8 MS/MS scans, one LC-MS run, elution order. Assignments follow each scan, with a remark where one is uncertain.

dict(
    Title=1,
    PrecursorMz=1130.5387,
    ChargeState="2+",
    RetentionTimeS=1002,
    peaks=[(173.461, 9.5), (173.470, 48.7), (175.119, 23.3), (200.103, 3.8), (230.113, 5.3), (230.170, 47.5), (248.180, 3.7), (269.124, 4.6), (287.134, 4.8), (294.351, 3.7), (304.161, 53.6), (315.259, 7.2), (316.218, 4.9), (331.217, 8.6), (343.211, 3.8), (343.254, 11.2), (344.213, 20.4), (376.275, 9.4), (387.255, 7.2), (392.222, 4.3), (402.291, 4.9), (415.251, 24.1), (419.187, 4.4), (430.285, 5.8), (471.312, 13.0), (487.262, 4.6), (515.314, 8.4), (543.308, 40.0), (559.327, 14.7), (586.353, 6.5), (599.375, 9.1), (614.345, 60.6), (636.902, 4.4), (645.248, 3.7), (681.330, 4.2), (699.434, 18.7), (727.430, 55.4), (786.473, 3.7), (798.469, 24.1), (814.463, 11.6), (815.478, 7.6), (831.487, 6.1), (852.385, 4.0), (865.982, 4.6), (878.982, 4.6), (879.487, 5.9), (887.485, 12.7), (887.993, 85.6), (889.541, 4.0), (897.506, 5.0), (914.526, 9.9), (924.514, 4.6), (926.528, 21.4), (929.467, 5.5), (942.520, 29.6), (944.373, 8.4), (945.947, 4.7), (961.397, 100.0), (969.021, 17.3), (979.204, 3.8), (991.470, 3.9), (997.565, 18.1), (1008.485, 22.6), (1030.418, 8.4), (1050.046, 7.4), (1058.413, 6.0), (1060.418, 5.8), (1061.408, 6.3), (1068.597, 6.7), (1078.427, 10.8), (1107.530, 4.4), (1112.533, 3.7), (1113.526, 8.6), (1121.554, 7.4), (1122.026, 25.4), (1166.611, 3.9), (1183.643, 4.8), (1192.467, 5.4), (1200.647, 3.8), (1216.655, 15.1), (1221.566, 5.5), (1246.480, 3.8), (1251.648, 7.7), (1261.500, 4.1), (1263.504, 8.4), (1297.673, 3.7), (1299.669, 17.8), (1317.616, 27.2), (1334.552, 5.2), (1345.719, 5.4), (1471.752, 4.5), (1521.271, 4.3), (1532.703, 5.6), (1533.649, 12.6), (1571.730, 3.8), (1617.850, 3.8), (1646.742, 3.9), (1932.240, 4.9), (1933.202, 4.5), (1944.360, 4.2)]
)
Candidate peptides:
#1 [TMT6plex]-NAQAIAQAANN[Deamidated]GNQNEDER as its M+2 isotope [75%]
#2 [TMT6plex]-NAQAIAQAAN[Deamidated]NGNQNEDER as its M+2 isotope [10%]
Ions assigned, assuming the first:
y1	175.12
cleaved tag	230.17
y2-NH3	287.13
y2	304.16
a1	316.22
b1	344.21
a2	387.26
b2	415.25
y3	419.19
a3	515.31
b3	543.31
a4	586.35
b4	614.35
y5-NH3	645.25
a5	699.43
b5	727.43
b6	798.47
b7	926.53
y8-NH3	944.37
y8	961.40
b8	997.57
y9-H2O	1058.41
b9	1068.60
y11	1261.50
b11	1297.67

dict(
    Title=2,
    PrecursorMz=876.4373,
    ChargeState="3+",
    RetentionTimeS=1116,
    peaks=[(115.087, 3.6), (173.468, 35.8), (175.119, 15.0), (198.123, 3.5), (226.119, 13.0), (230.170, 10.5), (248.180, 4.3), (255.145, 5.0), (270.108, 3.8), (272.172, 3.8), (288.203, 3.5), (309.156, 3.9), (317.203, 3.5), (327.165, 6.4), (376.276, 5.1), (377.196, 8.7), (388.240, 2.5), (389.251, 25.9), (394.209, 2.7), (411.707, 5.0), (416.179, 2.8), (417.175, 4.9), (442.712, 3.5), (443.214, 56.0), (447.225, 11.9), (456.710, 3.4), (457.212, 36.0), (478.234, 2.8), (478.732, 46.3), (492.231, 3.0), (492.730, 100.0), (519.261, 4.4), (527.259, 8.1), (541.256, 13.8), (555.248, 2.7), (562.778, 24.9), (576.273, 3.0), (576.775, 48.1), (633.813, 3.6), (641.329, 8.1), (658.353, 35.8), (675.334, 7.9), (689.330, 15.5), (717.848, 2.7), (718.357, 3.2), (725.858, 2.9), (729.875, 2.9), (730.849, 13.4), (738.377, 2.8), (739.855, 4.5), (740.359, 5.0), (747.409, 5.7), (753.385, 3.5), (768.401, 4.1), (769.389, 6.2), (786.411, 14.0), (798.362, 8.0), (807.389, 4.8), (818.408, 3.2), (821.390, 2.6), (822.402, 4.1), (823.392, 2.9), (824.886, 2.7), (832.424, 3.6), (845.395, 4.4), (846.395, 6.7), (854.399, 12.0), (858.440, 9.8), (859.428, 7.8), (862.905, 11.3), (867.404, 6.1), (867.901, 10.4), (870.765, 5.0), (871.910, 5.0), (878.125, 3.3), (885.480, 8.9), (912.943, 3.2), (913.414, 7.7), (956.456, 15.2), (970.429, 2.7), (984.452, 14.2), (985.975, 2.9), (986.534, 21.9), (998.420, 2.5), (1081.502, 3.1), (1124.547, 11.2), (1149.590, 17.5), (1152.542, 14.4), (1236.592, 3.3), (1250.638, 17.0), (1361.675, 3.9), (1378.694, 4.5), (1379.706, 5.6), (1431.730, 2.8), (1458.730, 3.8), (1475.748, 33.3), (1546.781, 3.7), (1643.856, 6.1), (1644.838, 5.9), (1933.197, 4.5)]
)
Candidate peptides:
#1 [TMT6plex]-SAGGGH[Carbamidomethyl]C[Carbamidomethyl]APAPQTYTVQPGDTLR [70%]
Ions assigned:
y1	175.12
int(PQ-CO)	198.12
int(PQ)	226.12
cleaved tag	230.17
int(PGD)	270.11
y2	288.20
int(PQT-H2O)	309.16
b1	317.20
int(PQT)	327.17
b6 2+	377.20
b2	388.24
y3	389.25
int(PAPQ)	394.21
b7 2+	457.21
b8 2+	492.73
b9 2+	541.26
b10 2+	576.78
y6-NH3	641.33
y6	658.35
b12 2+	689.33
b13-H2O 2+	730.85
y13 2+	738.38
b13 2+	739.86
b13 2+ isotope	740.36
b6	753.39
y7-H2O	768.40
y7-NH3	769.39
y7	786.41
b14 2+	821.39
b15-H2O 2+	862.91
precursor-NH3 3+	870.77
b15 2+	871.91
y8	885.48
b7	913.41
a8	956.46
b8	984.45
y9	986.53
b9	1081.50
a10	1124.55
y10	1149.59
b10	1152.54
y11	1250.64
y12-NH3	1361.68
y12	1378.69
y12 isotope	1379.71
y13-NH3	1458.73
y13	1475.75
y14	1546.78

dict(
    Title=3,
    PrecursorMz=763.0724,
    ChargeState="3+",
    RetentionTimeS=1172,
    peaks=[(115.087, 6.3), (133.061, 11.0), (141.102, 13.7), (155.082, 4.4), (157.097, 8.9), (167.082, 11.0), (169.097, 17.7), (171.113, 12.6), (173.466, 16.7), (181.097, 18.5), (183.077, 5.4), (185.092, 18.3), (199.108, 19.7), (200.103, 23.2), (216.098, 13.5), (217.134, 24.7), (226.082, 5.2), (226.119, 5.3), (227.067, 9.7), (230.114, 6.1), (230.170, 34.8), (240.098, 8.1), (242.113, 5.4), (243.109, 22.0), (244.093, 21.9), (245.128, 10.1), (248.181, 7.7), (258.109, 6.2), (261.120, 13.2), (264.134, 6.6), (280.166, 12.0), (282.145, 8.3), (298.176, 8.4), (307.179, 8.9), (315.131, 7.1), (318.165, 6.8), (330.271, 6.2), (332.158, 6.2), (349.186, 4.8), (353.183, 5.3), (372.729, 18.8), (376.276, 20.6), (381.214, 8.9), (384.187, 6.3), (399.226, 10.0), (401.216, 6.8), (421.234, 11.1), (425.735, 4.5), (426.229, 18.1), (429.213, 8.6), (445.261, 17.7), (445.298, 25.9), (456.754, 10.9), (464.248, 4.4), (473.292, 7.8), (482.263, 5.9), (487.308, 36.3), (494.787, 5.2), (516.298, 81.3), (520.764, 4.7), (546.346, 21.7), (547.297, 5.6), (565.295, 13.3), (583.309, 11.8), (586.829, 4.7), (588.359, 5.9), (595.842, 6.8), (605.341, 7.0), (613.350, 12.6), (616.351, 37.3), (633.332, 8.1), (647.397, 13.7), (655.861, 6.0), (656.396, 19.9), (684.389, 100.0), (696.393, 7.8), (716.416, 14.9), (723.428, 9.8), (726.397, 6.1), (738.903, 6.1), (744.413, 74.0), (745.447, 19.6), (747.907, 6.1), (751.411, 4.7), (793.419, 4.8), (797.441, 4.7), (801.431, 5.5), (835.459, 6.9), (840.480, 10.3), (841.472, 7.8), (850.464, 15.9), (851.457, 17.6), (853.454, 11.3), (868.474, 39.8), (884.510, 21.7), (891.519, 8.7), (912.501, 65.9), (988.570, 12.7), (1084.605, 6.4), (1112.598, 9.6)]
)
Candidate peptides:
#1 K[TMT6plex]EEQPAPTVTTTITTGAAQN [98%]
Cleavages seen: 10 of 19; Order taken from the database: K1-E2, P7-V9, T11-A17
Ions assigned:
y1	133.06
int(GAA)	200.10
int(TGA)	230.11
cleaved tag	230.17
y2-H2O	243.11
y2-NH3	244.09
y2	261.12
int(PTV-H2O)	280.17
int(PTV)	298.18
y3-NH3	315.13
a1	330.27
y3	332.16
int(PTVT)	399.23
b5 2+	421.23
b6 2+	456.75
b2	487.31
b8-NH3 2+	547.30
a3	588.36
b9 2+	605.34
b3	616.35
b10 2+	655.86
a4	716.42
b4-H2O	726.40
b4	744.41
b12-H2O 2+	747.91
b5	841.47
a6	884.51
b6	912.50

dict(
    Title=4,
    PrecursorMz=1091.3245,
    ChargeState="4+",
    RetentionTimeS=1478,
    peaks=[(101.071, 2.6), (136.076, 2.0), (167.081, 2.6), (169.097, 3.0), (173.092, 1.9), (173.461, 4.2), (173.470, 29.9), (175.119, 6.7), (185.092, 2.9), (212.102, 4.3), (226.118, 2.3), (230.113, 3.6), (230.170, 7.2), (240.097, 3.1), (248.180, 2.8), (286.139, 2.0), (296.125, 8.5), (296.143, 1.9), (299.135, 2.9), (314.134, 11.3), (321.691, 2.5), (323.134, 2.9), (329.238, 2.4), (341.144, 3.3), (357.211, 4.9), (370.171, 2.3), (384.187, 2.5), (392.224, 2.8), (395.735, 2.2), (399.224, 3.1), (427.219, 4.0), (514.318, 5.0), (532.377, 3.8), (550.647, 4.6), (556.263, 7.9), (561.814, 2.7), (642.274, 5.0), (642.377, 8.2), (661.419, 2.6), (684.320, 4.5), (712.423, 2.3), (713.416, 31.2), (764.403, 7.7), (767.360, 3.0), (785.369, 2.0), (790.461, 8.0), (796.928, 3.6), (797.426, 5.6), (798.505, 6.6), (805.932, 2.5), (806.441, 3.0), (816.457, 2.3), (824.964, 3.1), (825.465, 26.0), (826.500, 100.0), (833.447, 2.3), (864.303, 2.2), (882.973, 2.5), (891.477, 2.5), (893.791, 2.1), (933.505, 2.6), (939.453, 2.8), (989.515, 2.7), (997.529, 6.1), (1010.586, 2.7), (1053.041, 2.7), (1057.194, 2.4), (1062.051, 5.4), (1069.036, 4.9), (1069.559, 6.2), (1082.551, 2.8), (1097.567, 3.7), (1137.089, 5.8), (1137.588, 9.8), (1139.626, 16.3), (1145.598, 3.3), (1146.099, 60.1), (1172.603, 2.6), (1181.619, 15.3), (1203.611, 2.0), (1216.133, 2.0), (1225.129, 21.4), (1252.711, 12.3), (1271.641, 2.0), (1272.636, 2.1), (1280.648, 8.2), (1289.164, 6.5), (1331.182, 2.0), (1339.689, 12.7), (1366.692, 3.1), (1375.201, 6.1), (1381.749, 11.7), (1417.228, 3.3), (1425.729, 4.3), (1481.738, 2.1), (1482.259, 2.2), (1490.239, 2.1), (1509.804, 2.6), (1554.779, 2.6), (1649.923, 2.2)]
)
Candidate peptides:
#1 [TMT6plex]-VGQQALPSEIEQTATQSAPAEQTDGQTTK[TMT6plex]DEEK[TMT6plex]R as its M+3 isotope [98%]
Cleavages seen: 26 of 33; Order taken from the database: G2-Q3, P7-S8, G25-D30
Ions assigned:
imm Q	101.07
int(PS-H2O)	167.08
int(AP)	169.10
int(TA)	173.09
y1	175.12
int(PS)	185.09
int(QT-H2O)	212.10
int(QT)	230.11
cleaved tag	230.17
int(PSE-H2O)	296.13
int(PSE)	314.13
b1	329.24
int(QSAP)	384.19
y4 2+	395.74
int(LPSE)	427.22
b3	514.32
y2	532.38
y10 3+	550.65
int(PSEIE)	556.26
int(PAEQTD)	642.27
b4	642.38
y3	661.42
int(PSEIEQ)	684.32
b5	713.42
y16 3+	764.40
y4	790.46
a6	798.51
y10-H2O 2+	816.46
y10 2+	825.47
b6	826.50
y11 2+	882.97
y12 2+	933.51
y13 2+	997.53
b8	1010.59
y14-H2O 2+	1053.04
y14 2+	1062.05
y15 2+	1097.57
y16-H2O 2+	1137.09
y16-NH3 2+	1137.59
b9	1139.63
y16 2+	1146.10
y17-H2O 2+	1172.60
y17 2+	1181.62
y18-H2O 2+	1216.13
y18 2+	1225.13
b10	1252.71
y19-NH3 2+	1280.65
y19 2+	1289.16
y20-NH3 2+	1331.18
y20 2+	1339.69
y21-NH3 2+	1366.69
y21 2+	1375.20
b11	1381.75
y22-NH3 2+	1417.23
y22 2+	1425.73
b12	1509.80
y10	1649.92

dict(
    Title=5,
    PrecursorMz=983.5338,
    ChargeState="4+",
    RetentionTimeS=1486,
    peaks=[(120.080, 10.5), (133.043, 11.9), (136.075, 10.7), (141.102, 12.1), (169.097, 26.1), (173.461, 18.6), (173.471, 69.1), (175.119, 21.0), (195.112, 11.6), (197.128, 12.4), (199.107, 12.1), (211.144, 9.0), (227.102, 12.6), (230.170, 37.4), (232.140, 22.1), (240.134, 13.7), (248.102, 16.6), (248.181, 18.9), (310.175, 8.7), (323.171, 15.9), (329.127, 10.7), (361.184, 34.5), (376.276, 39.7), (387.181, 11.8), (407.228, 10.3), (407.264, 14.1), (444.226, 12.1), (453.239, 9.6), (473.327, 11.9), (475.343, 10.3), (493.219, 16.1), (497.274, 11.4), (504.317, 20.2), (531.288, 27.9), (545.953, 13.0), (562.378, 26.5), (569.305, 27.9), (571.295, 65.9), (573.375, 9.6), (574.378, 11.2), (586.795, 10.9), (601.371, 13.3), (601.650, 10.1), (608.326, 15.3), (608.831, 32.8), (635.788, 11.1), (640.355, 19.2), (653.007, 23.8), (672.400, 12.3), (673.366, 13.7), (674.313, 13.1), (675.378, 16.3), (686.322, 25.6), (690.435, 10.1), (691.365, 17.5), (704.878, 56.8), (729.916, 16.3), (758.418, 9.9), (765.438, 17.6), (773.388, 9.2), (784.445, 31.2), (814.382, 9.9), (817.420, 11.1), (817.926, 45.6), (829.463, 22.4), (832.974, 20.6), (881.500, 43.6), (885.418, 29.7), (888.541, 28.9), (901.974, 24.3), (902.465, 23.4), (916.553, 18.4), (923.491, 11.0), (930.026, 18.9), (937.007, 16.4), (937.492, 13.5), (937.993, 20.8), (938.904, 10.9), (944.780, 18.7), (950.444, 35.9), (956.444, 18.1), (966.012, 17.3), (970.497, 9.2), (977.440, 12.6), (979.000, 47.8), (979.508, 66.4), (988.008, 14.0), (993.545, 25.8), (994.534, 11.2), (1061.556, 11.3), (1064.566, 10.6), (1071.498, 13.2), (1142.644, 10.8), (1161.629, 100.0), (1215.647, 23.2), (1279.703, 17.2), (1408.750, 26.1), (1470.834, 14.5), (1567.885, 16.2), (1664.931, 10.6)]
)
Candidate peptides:
#1 [TMT6plex]-K[TMT6plex]EAEPEHEPEPAATPPPPPPLVPAPVVEPAPER as its M+1 isotope [99%]
Cleavages seen: 18 of 32; Order taken from the database: K1-E4, P5-E6, P9-E10, P11-A12, P20-V22, P25-E28, P29-E32
Ions assigned:
y1	175.12
cleaved tag	230.17
int(PAA)	240.13
int(PPLV)	407.26
y9 2+	497.27
int(PPPLV)	504.32
y5	569.31
int(PPPPLV)	601.37
b12 3+	601.65
b7 2+	640.36
b15 3+	691.37
b8 2+	704.88
y15 2+	784.45
b10 2+	817.93
y16 2+	832.97
y17 2+	881.50
b12 2+	901.97
b4	916.55
y18 2+	930.03
b13 2+	937.49
b13 2+ isotope	937.99
b14-H2O 2+	979.00
b14-NH3 2+	979.51
b14 2+	988.01
y9	993.55
y10	1064.57
b6	1142.64
y11	1161.63
b7	1279.70
b8	1408.75
y14	1470.83
y15	1567.89
y16	1664.93

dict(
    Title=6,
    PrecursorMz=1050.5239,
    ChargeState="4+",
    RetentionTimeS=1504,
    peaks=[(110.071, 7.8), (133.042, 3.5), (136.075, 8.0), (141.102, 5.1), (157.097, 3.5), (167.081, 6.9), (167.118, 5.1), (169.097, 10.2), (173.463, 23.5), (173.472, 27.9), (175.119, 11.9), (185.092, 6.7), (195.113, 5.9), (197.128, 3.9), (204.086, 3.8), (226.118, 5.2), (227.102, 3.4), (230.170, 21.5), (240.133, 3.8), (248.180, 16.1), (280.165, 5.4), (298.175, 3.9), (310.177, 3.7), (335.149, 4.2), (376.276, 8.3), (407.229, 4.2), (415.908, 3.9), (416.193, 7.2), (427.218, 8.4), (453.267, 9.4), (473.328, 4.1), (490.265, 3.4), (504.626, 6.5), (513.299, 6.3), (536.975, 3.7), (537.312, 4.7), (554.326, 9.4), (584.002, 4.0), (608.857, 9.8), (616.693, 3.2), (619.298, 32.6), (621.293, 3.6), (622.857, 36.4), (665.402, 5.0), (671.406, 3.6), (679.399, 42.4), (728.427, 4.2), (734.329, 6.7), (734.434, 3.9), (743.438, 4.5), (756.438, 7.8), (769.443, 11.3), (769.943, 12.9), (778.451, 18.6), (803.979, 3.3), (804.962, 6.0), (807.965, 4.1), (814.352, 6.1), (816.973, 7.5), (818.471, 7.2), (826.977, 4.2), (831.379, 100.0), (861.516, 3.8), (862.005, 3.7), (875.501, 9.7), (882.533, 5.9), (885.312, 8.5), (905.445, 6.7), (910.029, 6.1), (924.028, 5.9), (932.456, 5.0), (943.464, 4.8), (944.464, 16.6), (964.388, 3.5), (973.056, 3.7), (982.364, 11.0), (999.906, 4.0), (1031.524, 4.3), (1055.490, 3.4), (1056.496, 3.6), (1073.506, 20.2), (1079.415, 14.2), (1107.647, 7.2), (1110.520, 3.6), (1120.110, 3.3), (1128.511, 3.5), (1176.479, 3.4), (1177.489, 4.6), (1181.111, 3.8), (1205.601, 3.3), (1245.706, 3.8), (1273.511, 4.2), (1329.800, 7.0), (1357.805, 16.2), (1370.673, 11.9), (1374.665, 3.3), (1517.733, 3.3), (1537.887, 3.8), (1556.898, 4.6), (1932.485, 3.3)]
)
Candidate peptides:
#1 [TMT6plex]-RAPISQPQHIPTPPPPPPESEDDDPSIEIPDGQVC[Carbamidomethyl]R as its M+1 isotope [90%]
Cleavages seen: 16 of 35; Order taken from the database: R1-Q6, P7-Q8, P11-T12, P16-D24, P25-I27, G32-V34
Ions assigned:
imm H	110.07
imm C(cam)	133.04
int(AP-CO)	141.10
int(PS-CO)	157.10
int(PS-H2O)	167.08
int(PP-CO)	167.12
int(AP)	169.10
y1	175.12
int(PS)	185.09
int(PP)	195.11
int(QP)	226.12
int(PE)	227.10
cleaved tag	230.17
int(PIS-H2O)	280.17
int(PIS)	298.18
y2	335.15
y7 2+	416.19
int(PSIE)	427.22
b10 3+	453.27
int(PTPPP)	490.27
b8 2+	554.33
b14 3+	584.00
y5	619.30
b9 2+	622.86
b10 2+	679.40
y6	734.33
b12-H2O 2+	769.44
b12-NH3 2+	769.94
b12 2+	778.45
y7-NH3	814.35
b13-NH3 2+	818.47
b13 2+	826.98
y7	831.38
b14 2+	875.50
b6	882.53
b15 2+	924.03
b24 3+	943.46
y8	944.46
y9-H2O	1055.49
y9-H2O isotope	1056.50
y9	1073.51
b8	1107.65
a10	1329.80
b10	1357.81
y12	1370.67
b12-H2O	1537.89
b34 2+	1932.49

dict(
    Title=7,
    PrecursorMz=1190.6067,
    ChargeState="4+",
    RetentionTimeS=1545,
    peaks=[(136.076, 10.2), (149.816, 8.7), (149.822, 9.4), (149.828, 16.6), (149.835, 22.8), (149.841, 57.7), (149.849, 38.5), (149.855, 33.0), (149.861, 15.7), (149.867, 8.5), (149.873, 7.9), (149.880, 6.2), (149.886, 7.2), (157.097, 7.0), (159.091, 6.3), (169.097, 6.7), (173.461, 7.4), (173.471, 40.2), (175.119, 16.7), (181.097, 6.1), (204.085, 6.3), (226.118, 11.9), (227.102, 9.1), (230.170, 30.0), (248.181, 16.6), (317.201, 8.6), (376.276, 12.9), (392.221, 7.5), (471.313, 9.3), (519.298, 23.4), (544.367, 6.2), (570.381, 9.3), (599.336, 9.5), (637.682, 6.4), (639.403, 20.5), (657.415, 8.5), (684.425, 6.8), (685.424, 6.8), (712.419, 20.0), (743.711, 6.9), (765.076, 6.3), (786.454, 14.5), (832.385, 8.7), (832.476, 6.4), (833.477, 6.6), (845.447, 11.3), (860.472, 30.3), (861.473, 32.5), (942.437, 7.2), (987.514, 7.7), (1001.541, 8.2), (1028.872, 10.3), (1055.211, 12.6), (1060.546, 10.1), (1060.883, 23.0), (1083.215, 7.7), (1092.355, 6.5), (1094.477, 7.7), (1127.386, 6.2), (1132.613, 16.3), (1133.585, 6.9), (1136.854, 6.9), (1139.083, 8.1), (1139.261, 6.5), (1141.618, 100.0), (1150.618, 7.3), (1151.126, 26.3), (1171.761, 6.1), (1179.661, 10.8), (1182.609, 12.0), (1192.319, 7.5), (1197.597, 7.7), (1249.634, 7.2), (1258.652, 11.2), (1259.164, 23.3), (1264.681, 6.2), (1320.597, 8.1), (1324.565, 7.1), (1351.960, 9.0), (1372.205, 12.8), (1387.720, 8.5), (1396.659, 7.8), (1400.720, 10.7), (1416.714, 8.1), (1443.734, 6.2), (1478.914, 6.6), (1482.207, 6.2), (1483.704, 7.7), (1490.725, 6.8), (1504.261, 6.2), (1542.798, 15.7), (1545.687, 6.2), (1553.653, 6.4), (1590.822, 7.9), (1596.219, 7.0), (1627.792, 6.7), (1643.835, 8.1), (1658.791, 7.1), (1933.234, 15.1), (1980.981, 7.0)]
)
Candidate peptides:
#1 [TMT6plex]-STTPPFPTESTDSPPVSGPEPAAFEEQK[TMT6plex]PQEEGN[Deamidated]EAK[TMT6plex]R as its M+2 isotope [45%]
#2 [TMT6plex]-STTPPFPTESTDSPPVSGPEPAAFEEQK[TMT6plex]PQEEGNEAK[TMT6plex]R as its M+3 isotope [25%]
#3 [TMT6plex]-STTPPFPTESTDSPPVSGPEPAAFEEQK[TMT6plex]PQ[Deamidated]EEGNEAK[TMT6plex]R as its M+2 isotope [15%]
Ions assigned, assuming the first:
y1	175.12
cleaved tag	230.17
b1	317.20
b3	519.30
a6	832.48
a6 isotope	833.48
b6	860.47
b6 isotope	861.47
y13 2+	1001.54
y25 3+	1060.88
y18 2+	1259.16
y20 2+	1372.21
y10	1387.72
y21 2+	1400.72
b12	1490.73
y25 2+	1590.82

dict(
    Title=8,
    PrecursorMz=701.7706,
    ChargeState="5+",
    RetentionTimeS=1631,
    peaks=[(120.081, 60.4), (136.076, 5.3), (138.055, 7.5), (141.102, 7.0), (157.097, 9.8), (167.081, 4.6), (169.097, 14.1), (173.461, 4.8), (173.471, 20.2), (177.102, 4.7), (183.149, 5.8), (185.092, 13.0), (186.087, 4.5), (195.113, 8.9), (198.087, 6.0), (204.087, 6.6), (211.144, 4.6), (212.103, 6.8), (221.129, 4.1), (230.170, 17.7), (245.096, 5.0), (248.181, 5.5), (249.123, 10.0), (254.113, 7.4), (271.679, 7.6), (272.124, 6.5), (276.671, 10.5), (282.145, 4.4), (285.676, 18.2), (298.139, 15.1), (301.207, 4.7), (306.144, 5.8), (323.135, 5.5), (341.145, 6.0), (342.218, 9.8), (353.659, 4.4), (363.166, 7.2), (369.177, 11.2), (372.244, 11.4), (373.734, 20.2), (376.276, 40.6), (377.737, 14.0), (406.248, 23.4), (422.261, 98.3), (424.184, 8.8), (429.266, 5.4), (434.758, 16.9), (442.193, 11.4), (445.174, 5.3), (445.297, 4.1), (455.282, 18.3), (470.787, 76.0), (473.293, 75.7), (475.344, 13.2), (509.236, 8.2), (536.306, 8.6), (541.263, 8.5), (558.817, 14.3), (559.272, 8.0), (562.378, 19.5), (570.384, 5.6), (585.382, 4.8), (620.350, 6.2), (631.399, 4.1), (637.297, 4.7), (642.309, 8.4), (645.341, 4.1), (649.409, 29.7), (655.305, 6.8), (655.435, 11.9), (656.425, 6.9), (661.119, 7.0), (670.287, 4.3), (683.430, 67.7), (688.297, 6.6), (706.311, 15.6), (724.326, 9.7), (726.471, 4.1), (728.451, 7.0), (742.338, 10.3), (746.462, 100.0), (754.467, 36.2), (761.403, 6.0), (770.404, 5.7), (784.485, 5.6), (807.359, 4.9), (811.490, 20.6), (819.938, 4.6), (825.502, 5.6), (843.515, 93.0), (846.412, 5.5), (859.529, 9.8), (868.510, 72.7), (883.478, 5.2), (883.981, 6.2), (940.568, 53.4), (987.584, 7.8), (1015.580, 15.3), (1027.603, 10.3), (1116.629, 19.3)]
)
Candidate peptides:
#1 [TMT6plex]-AATPLAGGFTPSSSTVM[Oxidation]PAEAGTQSPPPSSVK[TMT6plex] as its M+2 isotope [98%]
Cleavages seen: 17 of 31; Order taken from the database: P4-L5, P11-Q24
Ions assigned:
imm F	120.08
int(PA-CO)	141.10
int(PS-CO)	157.10
int(PS-H2O)	167.08
int(PA)	169.10
int(PL-CO)	183.15
int(PS)	185.09
int(AGG)	186.09
int(PP)	195.11
int(PL)	211.14
int(FT-CO)	221.13
cleaved tag	230.17
int(M[Oxidation]P)	245.10
int(FT)	249.12
int(PSS-H2O)	254.11
int(PSS)	272.12
int(SPP)	282.15
int(PAE)	298.14
b1	301.21
int(GFT)	306.14
int(GGFT)	363.17
int(PAEA)	369.18
b2	372.24
y5 2+	373.73
y1	376.28
y6 2+	422.26
int(M[Oxidation]PAE)	445.17
a3	445.30
b3-H2O	455.28
y7 2+	470.79
b3	473.29
y2	475.34
int(PSSSTV)	559.27
y3	562.38
y10-NH3 2+	620.35
y4-H2O	631.40
y4	649.41
a5	655.44
b5	683.43
a6	726.47
y5-H2O	728.45
y5	746.46
b6	754.47
b7	811.49
y6-H2O	825.50
y6	843.52
b8	868.51
y7	940.57
a9	987.58
b9	1015.58
y8	1027.60
b10	1116.63

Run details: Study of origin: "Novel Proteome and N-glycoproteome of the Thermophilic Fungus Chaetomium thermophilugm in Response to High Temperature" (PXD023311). The analysed material came from Thermochaetoides thermophila. Cleavage enzyme: trypsin. These are HCD spectra acquired on Q Exactive Plus.